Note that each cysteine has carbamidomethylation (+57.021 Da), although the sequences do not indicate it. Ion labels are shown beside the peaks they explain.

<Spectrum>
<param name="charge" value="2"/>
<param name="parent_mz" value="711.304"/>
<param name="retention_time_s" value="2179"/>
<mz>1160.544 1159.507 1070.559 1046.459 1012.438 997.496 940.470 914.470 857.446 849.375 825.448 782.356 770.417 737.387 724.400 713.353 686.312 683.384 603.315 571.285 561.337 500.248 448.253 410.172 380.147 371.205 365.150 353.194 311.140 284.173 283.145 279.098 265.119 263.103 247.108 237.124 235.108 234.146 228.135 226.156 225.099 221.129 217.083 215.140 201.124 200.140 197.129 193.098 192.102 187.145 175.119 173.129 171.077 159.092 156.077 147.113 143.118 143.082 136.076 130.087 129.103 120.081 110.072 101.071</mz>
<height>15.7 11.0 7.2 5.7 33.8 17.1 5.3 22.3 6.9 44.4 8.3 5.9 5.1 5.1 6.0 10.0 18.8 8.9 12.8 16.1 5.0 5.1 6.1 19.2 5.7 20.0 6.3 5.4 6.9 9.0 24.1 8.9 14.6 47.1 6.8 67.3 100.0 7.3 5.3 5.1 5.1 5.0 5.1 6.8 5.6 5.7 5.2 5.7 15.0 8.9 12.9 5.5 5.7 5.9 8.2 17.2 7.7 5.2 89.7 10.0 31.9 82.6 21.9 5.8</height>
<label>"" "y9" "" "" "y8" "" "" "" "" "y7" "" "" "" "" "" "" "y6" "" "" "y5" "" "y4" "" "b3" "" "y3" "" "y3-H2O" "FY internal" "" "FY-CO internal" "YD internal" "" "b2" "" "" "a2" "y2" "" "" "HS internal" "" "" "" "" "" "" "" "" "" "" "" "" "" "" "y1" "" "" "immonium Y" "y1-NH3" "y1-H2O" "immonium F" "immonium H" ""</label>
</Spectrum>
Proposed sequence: DFFYYDAEHSK, probability 0.99
Formula: C67H84N14O21; Theoretical neutral mass: 1420.5935 Da; Explained intensity: 61%; Backbone bonds with an ion: 9 of 10; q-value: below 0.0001; Order not fixed by the main ion series: D1-F2

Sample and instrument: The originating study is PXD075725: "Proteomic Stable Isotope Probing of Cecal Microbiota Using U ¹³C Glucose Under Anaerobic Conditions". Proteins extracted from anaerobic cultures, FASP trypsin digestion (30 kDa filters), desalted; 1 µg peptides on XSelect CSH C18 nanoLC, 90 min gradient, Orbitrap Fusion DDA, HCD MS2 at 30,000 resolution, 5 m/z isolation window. The proteins were cleaved with trypsin. Recorded with HCD fragmentation (instrument: Orbitrap Fusion Lumos).